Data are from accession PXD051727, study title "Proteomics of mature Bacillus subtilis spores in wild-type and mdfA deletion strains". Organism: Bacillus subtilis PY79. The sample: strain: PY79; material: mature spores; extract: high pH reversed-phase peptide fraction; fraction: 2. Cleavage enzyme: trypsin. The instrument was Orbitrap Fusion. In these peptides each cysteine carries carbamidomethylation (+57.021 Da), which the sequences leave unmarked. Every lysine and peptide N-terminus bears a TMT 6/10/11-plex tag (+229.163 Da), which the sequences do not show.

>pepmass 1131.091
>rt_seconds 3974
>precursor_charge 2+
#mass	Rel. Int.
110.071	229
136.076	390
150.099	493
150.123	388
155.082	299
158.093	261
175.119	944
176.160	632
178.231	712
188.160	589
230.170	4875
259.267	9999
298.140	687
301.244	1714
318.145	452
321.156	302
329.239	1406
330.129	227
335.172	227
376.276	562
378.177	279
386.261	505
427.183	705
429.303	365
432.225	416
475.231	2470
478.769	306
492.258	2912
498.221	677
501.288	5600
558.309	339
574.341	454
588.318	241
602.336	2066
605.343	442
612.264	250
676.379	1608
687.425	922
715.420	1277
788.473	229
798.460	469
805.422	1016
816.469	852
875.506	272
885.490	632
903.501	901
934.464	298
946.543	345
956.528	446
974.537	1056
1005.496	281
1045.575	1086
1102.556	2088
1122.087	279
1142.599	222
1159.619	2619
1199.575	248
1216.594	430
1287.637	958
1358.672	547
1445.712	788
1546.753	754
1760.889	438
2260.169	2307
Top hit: VGDTITSAANPAEEALPGYR
Match confidence: 90%
Runners-up: nothing close
PTMs: only the fixed ones
Formula: C95[13C]4H158N25[15N]O34
Monoisotopic mass: 2260.1538 Da
Matched intensity: 73%
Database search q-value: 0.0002
Source protein: Elongation factor 4 (lepA, P37949)
Assigned peaks:
175.119	y1
492.258	y4
605.343	y5
676.379	y6
805.422	y7
934.464	y8
1005.496	y9
1102.556	y10
1216.594	y11
1287.637	y12
1358.672	y13
1445.712	y14
1546.753	y15
1760.889	y17
329.239	b1
386.261	b2
501.288	b3
602.336	b4
715.420	b5
816.469	b6
903.501	b7
974.537	b8
1045.575	b9
1159.619	b10
158.093	y1-NH3
321.156	y2-NH3
378.177	y3-NH3
475.231	y4-NH3
588.318	y5-NH3
1199.575	y11-NH3
798.460	b6-H2O
885.490	b7-H2O
956.528	b8-H2O
1142.599	b10-NH3
301.244	a1
574.341	a4
687.425	a5
788.473	a6
875.506	a7
946.543	a8
1122.087	parent-H2O++
155.082	int. PG
298.140	int. PAE
318.145	int. PGY
330.129	int. AEE
427.183	int. PAEE
498.221	int. PAEEA
136.076	imm Y
230.170	cleaved tag